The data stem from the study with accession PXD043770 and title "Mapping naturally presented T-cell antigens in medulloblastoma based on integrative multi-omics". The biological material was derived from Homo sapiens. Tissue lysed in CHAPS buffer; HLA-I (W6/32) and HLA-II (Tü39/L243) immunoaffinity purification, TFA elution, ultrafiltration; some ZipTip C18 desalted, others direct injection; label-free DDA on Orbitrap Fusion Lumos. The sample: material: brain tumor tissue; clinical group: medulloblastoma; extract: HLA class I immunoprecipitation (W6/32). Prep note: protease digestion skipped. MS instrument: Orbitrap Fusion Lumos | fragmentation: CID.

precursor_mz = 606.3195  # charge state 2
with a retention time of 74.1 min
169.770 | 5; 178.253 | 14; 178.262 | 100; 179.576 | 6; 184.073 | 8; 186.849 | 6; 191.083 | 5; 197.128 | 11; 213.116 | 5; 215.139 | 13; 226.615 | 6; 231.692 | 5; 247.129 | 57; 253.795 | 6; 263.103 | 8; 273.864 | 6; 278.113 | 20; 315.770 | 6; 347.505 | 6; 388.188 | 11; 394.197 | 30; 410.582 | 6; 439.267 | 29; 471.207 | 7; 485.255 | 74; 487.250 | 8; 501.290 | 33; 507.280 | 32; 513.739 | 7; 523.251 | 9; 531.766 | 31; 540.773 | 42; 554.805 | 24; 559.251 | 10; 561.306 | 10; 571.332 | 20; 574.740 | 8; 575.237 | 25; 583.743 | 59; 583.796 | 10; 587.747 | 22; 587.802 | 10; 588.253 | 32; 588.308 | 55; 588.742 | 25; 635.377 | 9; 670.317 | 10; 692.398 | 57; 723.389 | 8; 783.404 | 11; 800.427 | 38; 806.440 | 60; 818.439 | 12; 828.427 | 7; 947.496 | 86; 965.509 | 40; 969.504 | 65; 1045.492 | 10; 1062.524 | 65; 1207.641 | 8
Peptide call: EIYNGKLFDL (confidence 0.99)
Error: +0.9 ppm
Explained intensity: 54%
Cleavages seen: 8 of 9
Measured neutral mass: 1210.624 Da
Stretches of unproven order: E1-I2
Marked peaks:
247.13 y2
394.20 y3
507.28 y4
635.38 y5
692.40 y6
806.44 y7
969.50 y8
485.26 y8^2
818.44 b7
965.51 b8
540.77 b9^2
388.19 b3-18
559.25 b5-18
800.43 b7-18
947.50 b8-18
1062.52 b9-18
531.77 b9-18^2
215.14 a2
263.10 FD internal
278.11 YN internal